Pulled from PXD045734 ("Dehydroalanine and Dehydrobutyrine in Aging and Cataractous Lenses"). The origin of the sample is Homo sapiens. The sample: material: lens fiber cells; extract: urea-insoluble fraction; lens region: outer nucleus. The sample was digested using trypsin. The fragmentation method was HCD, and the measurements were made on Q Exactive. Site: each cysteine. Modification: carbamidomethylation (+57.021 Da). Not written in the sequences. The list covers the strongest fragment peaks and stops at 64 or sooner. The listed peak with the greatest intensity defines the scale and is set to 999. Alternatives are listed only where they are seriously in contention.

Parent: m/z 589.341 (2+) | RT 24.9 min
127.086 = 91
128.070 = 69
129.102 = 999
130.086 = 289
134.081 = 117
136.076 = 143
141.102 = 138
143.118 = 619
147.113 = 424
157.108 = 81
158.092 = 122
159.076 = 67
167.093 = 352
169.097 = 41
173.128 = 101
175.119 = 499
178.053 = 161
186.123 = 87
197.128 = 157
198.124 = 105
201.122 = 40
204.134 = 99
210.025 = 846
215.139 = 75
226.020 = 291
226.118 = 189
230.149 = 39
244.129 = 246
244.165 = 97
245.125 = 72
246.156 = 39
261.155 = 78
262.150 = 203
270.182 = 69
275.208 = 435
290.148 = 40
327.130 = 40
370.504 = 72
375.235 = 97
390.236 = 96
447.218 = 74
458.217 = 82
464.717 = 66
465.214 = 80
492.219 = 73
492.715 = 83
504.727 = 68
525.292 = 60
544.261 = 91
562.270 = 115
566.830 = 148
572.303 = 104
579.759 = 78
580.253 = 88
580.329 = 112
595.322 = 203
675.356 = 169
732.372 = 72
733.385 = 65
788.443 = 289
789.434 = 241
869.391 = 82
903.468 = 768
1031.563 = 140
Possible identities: no peptide assigned
Observed mass: 1176.667 Da